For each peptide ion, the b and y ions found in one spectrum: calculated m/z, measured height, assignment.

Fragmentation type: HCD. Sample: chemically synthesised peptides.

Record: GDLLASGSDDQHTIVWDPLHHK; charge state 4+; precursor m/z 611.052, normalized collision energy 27
147.113 86 y1
173.056 88 b2
284.172 101 y2
286.140 999 b3
316.187 307 y5++
373.701 47 y6++
399.224 229 b4
421.231 59 y3
466.741 128 y7++
470.261 177 b5
504.269 37 y12+++
516.275 64 y8++
557.293 60 b6
609.964 108 y15+++
628.971 383 y16+++
631.367 461 y5
657.982 781 y17+++
681.661 657 y18+++
691.870 60 y11++
719.355 103 y19+++
746.394 232 y6
755.899 44 y12++
813.413 101 y13++
870.926 91 y14++
914.442 109 y15++
932.474 172 y7
942.953 321 y16++
986.469 254 y17++
1021.988 91 y18++
1031.542 83 y8

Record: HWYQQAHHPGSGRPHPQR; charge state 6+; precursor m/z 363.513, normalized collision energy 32
175.119 343 y1
200.619 211 y3++
303.178 159 y2
317.675 42 y5++
324.146 310 b2
331.178 109 y9+++
363.528 369 y10+++
400.230 339 y3
409.215 75 y11+++
424.236 22 y7++
454.901 16 y12+++
467.752 204 y8++
496.263 999 y9++
537.289 51 y4
544.789 706 y10++
613.318 82 y11++
615.267 15 b4
634.342 206 y5

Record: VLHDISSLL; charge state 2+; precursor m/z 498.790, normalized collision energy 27
132.102 999 y1
213.160 24 b2
245.186 489 y2
332.218 51 y3
350.219 73 b3
376.701 56 b7++
419.250 233 y4
433.243 61 b8++
465.246 138 b4
578.330 374 b5
665.362 247 b6
752.394 911 b7
865.478 600 b8

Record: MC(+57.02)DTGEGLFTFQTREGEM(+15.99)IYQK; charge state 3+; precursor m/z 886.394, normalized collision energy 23
147.113 56 y1
292.078 310 b2
407.105 176 b3
508.153 122 b4
773.372 127 y12++
823.896 200 y13++
897.430 411 y14++
953.972 138 y15++
982.483 578 y16++
1047.004 174 y17++
1075.515 524 y18++
1126.039 373 y19++
1183.552 999 y20++
1263.567 303 y21++

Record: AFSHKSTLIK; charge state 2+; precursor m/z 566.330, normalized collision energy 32
147.113 999 y1
219.113 244 b2
260.197 309 y2
413.761 316 y7++
443.204 152 b4
457.277 564 y8++
530.811 185 y9++
561.361 266 y5
571.299 183 b5
689.456 218 y6
872.462 383 b8
913.547 272 y8
985.547 264 b9

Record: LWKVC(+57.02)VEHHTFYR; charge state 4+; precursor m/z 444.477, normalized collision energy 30
175.119 192 y1
300.171 28 b2
338.182 87 y2
362.182 291 y5++
430.712 199 y6++
485.251 199 y3
492.579 260 y11+++
495.233 47 y7++
534.263 30 b12+++
544.767 137 y8++
554.605 341 y12+++
586.298 493 y4
624.783 601 y9++
674.317 999 y10++
723.357 332 y5
738.364 361 y11++
860.416 173 y6
989.459 143 y7
1088.527 117 y8